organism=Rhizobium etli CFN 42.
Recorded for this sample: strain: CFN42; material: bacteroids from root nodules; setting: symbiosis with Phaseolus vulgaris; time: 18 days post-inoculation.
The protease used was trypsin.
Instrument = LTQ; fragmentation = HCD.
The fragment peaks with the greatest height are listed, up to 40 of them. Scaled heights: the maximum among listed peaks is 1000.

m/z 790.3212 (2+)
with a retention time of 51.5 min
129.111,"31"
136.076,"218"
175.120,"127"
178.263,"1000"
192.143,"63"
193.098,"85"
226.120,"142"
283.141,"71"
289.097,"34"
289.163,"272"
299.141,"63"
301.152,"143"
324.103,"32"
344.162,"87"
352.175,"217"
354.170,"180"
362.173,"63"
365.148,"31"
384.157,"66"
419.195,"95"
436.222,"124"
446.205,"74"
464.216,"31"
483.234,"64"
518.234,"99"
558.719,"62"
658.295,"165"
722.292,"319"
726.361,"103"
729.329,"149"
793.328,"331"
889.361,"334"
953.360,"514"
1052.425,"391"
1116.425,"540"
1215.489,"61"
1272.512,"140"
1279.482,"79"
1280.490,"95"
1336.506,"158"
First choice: GSVGYYC[+57.0215]AGM[+15.9949]NDGGR
Confidence: 99%
PTMs: carbamidomethylation on C7 and oxidation on M10
Formula: C63H94N20O24S2
Calculated monoisotopic mass: 1578.6191 Da
Matched intensity: 70%
Backbone bonds with an ion: 9 of 14
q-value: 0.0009
Neutral mass: 1578.628 Da
Assignments:
- 136.076: Y immonium
- 175.120: y1
- 226.120: b3-H2O
- 283.141: b4-H2O
- 289.097: C[+57.0215]AG internal
- 289.163: y3
- 301.152: b4
- 324.103: YC[+57.0215] internal
- 384.157: GYY internal
- 436.222: a5
- 446.205: b5-H2O
- 464.216: b5
- 518.234: y5
- 558.719: y10^2
- 658.295: y7-CH4SO
- 722.292: y7
- 729.329: y8-CH4SO
- 793.328: y8
- 889.361: y9-CH4SO
- 953.360: y9
- 1052.425: y10-CH4SO
- 1116.425: y10
- 1215.489: y11-CH4SO
- 1272.512: y12-CH4SO
- 1279.482: y11
- 1280.490: y11 iso1
- 1336.506: y12